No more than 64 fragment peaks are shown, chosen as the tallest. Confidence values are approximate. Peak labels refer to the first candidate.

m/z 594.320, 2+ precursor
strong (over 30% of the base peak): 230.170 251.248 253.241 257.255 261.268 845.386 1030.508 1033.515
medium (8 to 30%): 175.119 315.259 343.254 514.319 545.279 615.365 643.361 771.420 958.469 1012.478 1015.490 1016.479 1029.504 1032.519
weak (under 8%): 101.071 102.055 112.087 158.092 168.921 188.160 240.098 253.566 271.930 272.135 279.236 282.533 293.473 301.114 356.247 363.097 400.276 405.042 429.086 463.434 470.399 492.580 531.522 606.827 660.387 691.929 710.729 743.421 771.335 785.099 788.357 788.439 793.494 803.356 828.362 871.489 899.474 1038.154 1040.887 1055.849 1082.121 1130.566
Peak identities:
mz,ion
175.119,y1 +R
545.279,y4 +QQN
788.357,y6 +NE
845.386,y7 +G
343.254,b1 +[TMT6plex]-I
400.276,b2 +G
514.319,b3 +N
643.361,b4 +E
771.420,b5 +Q
899.474,b6 +Q
158.092,y1-17
272.135,y2-17
771.335,y6-17
828.362,y7-17
315.259,a1
615.365,a4
743.421,a5
301.114,int GNE
101.071,Imm-Q
102.055,Imm-E
112.087,Imm-R-17
230.170,cleaved tag
Candidate sequences:
  [TMT6plex]-IGNEQQNR, probability 0.99
Elemental formula: C45[13C]4H83N16[15N]O17 | Calculated monoisotopic mass: 1186.6257 Da | Explained intensity: 31% | Cleavages seen: 7 of 7 | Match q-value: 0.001 | Source protein: Laminin, gamma 1 (MGAL_10B079776, A0A8B6GPC6) | Protein positions: 1358-1365 | Protein's organism: Mytilus galloprovincialis | Residues whose order the peaks leave open: none

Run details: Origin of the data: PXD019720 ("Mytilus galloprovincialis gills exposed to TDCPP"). Organism of origin: Mytilus galloprovincialis. Recorded for this sample: run type: fraction series; material: gills; mixed conditions: control, solvent control (acetone) and TDCPP 10 µg/L at 7 and 28 days; extract: high pH reversed-phase peptide fraction; fraction: fraction 2. The proteins had been digested by trypsin. Which instrument? LTQ Orbitrap Elite.